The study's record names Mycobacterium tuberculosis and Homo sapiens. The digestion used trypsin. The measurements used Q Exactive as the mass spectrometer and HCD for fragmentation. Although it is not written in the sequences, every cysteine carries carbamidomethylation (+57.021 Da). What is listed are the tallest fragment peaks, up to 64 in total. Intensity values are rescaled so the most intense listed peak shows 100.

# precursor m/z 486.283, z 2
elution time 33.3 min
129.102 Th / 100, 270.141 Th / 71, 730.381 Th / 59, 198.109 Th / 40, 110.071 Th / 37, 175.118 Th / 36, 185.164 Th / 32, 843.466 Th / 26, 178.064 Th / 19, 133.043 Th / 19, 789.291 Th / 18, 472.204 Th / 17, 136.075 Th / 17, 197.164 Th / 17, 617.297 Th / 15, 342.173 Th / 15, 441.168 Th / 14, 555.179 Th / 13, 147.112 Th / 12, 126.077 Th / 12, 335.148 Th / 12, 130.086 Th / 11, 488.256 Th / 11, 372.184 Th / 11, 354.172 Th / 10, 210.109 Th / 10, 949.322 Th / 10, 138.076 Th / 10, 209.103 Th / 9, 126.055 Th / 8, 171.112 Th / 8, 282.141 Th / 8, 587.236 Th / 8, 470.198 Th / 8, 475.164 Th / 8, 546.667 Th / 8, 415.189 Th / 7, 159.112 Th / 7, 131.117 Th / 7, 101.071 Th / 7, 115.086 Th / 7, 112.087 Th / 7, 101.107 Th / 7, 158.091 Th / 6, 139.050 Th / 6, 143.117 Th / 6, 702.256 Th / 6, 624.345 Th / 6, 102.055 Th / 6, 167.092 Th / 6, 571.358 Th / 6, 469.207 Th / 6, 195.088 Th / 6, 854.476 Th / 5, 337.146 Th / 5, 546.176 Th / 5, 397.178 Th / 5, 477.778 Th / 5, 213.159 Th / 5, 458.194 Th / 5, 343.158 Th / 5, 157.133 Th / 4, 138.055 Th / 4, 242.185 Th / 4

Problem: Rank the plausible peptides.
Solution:
1. KILENAQR, probability 99%

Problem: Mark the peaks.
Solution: immonium Q 101.071, a1 101.107, immonium E 102.055, immonium R-NH3 112.087, y1-NH3 158.091, y1 175.118, b2 242.185, y4 488.256, y5 617.297, y6 730.381, y7 843.466

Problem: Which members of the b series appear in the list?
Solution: b2.